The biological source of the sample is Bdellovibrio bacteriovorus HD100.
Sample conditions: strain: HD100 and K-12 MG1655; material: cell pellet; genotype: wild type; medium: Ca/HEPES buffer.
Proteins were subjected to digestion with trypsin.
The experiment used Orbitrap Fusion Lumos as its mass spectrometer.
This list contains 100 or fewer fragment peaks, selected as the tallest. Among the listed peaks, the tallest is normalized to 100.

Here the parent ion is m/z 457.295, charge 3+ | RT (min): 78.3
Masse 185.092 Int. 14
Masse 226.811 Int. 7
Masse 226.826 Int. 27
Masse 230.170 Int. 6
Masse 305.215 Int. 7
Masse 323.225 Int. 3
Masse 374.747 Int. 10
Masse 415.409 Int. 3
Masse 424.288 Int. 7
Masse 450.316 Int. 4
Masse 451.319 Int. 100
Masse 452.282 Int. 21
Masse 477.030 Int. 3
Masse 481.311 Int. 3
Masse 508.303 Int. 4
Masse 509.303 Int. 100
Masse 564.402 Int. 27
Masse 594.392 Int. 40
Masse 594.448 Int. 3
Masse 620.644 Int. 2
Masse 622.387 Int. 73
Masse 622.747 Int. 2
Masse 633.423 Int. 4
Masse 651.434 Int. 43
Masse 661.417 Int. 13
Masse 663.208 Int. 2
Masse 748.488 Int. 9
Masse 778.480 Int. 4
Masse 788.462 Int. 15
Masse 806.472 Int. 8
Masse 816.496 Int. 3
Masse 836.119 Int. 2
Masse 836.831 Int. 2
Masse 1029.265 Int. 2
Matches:
* [TMTpro]-FGLPSIK[TMTpro] (confidence 0.99)
Modifications: a TMTpro tag on the N-terminus and a TMTpro tag on K7
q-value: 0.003
Precursor neutral mass: 1368.863 Da
Fragment assignments: 185.092 int. PS, 305.215 intact tag, 374.747 y(4)^2, 424.288 a(1), 451.319 y(1), 452.282 b(1), 481.311 a(2), 509.303 b(2), 564.402 y(2), 594.392 a(3), 622.387 b(3), 633.423 y(3)-18, 651.434 y(3), 748.488 y(4), 778.480 a(5), 788.462 b(5)-18, 806.472 b(5)